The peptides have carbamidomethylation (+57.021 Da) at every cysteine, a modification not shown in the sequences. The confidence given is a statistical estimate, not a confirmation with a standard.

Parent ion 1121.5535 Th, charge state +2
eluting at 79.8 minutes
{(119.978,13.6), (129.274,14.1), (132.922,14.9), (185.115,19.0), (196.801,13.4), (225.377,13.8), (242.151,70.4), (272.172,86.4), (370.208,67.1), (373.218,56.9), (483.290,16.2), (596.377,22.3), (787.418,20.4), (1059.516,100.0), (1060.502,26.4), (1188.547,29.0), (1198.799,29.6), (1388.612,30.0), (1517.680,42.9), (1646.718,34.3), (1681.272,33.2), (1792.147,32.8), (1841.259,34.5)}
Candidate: LQQLLEEEAEGTDNWLTPR, near certain
Modified residues: none | Bond coverage: 9 of 18 | Measured neutral mass: 2241.092 Da | Residues whose order the peaks leave open: L1-Q2, E7-A9, G11-L16, P18-R19
Fragment assignments:
b2	242.151
y2	272.172
b3	370.208
y3	373.218
b4	483.290
b5	596.377
y9	1059.516
y10	1188.547
y13	1517.680
y14	1646.718

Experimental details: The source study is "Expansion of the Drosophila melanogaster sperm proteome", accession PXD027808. The sample was sourced from Drosophila melanogaster. Sample conditions: strain: w1118; material: sperm from seminal vesicles; time: 7 days old; medium: cornmeal medium. Protease for the digest: trypsin. The peptides were measured on Q Exactive.